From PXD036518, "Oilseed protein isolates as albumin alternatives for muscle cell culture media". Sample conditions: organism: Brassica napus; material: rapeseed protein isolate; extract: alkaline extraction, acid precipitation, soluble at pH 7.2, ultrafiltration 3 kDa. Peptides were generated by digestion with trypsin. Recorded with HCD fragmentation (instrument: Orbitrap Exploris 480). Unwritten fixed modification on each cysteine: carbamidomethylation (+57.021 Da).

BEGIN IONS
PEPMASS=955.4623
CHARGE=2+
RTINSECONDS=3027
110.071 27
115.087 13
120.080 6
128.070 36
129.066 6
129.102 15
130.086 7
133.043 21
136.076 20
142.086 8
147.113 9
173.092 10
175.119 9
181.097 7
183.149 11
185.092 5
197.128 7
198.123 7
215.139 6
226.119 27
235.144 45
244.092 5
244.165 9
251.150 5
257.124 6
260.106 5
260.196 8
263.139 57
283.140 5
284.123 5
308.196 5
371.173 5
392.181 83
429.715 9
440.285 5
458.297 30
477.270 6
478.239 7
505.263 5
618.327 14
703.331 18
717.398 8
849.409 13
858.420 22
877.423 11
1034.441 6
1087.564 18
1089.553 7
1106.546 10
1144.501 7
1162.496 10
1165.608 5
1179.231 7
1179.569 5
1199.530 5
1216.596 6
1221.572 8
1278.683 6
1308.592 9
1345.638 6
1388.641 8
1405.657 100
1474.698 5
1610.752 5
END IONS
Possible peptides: {"YVEIPSDSGISFNEQPK": "99%"}
Calculated monoisotopic mass: 1908.9105 Da
Intensity explained: 53%
Bond coverage: 8 of 16
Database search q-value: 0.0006
Neutral mass: 1908.910 Da
Assigned peaks: 120.08 F immonium | 129.10 y1-18 | 130.09 y1-17 | 136.08 Y immonium | 147.11 y1 | 185.09 PS internal | 198.12 QP-28 internal | 226.12 QP internal | 235.14 a2 | 244.09 NE internal | 244.17 y2 | 263.14 b2 | 392.18 b3 | 477.27 a4 | 505.26 b4 | 703.33 y13^2 | 849.41 y7 | 1106.55 y10 | 1221.57 y11 | 1388.64 y13-17 | 1405.66 y13